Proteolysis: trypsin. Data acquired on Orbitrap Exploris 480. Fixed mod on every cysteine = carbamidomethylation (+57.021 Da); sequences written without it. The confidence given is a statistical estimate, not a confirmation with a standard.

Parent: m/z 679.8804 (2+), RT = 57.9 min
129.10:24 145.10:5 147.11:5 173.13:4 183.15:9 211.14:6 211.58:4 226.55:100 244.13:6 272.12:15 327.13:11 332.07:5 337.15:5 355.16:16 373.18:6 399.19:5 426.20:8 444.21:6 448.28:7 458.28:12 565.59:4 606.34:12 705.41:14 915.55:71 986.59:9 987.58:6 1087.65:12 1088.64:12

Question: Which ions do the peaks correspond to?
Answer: 147.11 y1 +K; 448.28 y4 +TSL; 606.34 y6 +GT; 705.41 y7 +V; 915.55 y9 +PI; 458.28 y9^2+; 986.59 y10 +A; 1087.65 y11 +T; 272.12 b3 +DGV; 373.18 b4 +T; 444.21 b5 +A; 129.10 y1-H2O; 355.16 b4-H2O; 426.20 b5-H2O; 244.13 a3; 183.15 int(PI-CO); 211.14 int(PI)

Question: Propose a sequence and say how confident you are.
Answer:
- DGVTAPIVGTTSLK | 0.99

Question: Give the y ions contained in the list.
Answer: y1, y4, y6, y7, y9, y10 and y11.